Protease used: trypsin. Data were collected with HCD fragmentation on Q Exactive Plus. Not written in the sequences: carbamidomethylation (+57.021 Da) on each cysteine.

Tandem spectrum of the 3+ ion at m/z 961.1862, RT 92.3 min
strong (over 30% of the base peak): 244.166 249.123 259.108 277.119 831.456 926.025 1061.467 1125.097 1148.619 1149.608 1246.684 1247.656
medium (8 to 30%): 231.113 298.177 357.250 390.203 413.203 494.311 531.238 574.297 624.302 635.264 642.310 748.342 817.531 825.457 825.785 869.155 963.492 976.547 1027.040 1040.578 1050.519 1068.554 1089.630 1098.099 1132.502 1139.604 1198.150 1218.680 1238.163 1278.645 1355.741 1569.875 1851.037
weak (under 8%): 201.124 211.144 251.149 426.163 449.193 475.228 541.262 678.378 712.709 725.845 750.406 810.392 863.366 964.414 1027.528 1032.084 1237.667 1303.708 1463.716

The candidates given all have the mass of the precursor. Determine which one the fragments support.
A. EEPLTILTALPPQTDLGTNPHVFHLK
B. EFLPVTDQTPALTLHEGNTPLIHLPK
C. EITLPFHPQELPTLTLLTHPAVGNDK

Best fit: B
The b and y ions that match come to 1 for A, 19 for B and 0 for C.

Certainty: 99%
Marked peaks:
277.12  b2
249.12  a2
1246.68  y23++
1148.62  y21++
831.46  y23+++
926.03  y17++
259.11  b2-H2O
244.17  y2
413.20  internal PVTD
298.18  internal PVT
976.55  y18++
494.31  y4
1851.04  y17
1098.10  y20++
1089.63  y10
869.16  y24+++
1355.74  y12
357.25  y3
817.53  y7
1198.15  y22++
1218.68  y11
1238.16  y23-NH3++
1040.58  y19++
1139.60  y21-H2O++
390.20  b3
642.31  internal PVTDQT
1569.88  y14
201.12  internal VT
1032.08  y19-NH3++
1237.67  y23-H2O++
251.15  internal LH
541.26  internal PVTDQ
678.38  y12++
211.14  internal LP
Looks chimeric with: GEPTLELNDKGGYFDLAPTDLGENCR, 3+, precursor 961.12. Ions: y3 449.19, y6 748.34, y7 863.37, y8 964.41, y9 1061.47, y10 1132.50